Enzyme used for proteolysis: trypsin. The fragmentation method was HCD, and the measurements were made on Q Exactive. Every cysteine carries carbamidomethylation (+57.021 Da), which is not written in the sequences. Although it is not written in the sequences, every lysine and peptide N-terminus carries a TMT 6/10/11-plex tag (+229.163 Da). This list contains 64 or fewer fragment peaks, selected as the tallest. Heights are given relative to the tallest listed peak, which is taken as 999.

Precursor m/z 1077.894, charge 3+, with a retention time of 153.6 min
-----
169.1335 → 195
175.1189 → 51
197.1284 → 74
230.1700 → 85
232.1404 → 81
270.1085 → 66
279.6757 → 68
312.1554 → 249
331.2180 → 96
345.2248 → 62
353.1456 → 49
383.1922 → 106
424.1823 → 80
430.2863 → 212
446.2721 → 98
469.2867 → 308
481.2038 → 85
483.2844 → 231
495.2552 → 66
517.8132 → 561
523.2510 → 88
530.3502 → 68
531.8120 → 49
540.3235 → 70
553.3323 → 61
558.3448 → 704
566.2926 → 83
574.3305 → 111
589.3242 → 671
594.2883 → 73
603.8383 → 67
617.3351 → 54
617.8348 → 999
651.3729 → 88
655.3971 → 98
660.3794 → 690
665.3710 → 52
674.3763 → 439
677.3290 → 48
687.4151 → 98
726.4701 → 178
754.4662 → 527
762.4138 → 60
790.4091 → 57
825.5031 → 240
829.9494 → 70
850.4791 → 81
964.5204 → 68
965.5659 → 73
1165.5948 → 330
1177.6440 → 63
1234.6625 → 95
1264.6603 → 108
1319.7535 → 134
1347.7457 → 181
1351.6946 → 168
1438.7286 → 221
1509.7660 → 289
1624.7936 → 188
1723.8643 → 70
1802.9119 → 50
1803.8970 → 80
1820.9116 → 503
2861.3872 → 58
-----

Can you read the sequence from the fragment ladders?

The 3+ precursor at m/z 1077.894 corresponds to a neutral mass of 3230.660 Da.

y ladder from the C-terminus, baseline water + proton = 19.018:
y1 175.1189: +156.1011 = R
y2 232.1404: +57.0215 = G
y3 345.2248: +113.0844 = L/I
y4 446.2721: +101.0473 = T
y5 574.3305: +128.0584 = Q
y6 687.4151: +113.0846 = L/I
y7 850.4791: +163.0640 = Y
y8 964.5204: +114.0413 = N
y10 1165.5948: +201.0744 = maybe N + S; order not shown
y11 1264.6603: +99.0655 = V
y12 1351.6946: +87.0343 = S
y13 1438.7286: +87.0340 = S
y14 1509.7660: +71.0374 = A
y15 1624.7936: +115.0276 = D
y16 1723.8643: +99.0707 = V
y17 1820.9116: +97.0473 = P
The gap from the last y ion to the whole peptide (MH+) is 1410.76, which corresponds to a gap that this step does not resolve

We read the b series from the N-terminus, starting from a proton (1.007):
b1 331.2180: +330.2107 = T with the terminal +229.16
b2 430.2863: +99.0683 = V
b3 558.3448: +128.0585 = Q
b4 655.3971: +97.0523 = P
b5 754.4662: +99.0691 = V
b6 825.5031: +71.0369 = A

Across the two ladders, b 825.5031 to the complement of y 1820.9116: 586.26 = a gap that this step does not resolve

These steps get as far as TVQPVA[586.26]PVDASSV[201.0744]NYLQTLGR, leaving the gaps open. Each L may be isoleucine.

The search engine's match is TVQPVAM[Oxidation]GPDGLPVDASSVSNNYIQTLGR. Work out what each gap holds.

M[Oxidation]GPDGL weighs 586.242, for the gap of 586.26.
SN weighs 201.075, for the gap of 201.0744.
The peptide's calculated mass is 3230.644 Da.

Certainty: near certain
Fragment annotation:
| m/z | ion |
|---|---|
| 558.34 | b3 |
| 754.47 | b5 |
| 1820.91 | y17 |
| 1165.59 | y10 |
| 1509.77 | y14 |
| 312.16 | PVD internal |
| 825.50 | b6 |
| 1438.73 | y13 |
| 430.29 | b2 |
| 169.13 | PV-CO internal |
| 1624.79 | y15 |
| 1347.75 | b12-CH4SO |
| 726.47 | a5 |
| 1351.69 | y12 |
| 574.33 | y5 |
| 1264.66 | y11 |
| 383.19 | PDGL internal |
| 446.27 | y4 |
| 687.42 | y6 |
| 655.40 | b4 |
| 331.22 | b1 |
| 1234.66 | b11-CH4SO |
| 230.17 | tag ion |
| 232.14 | y2 |
| 850.48 | y7 |
| 1803.90 | y17-NH3 |
| 197.13 | PV internal |
| 965.57 | b8-CH4SO |
| 1723.86 | y16 |
| 530.35 | a3 |
| 964.52 | y8 |
| 270.11 | GPD internal |
| 1177.64 | b10-CH4SO |
| 345.22 | y3 |
| 175.12 | y1 |
| 1802.91 | y17-H2O |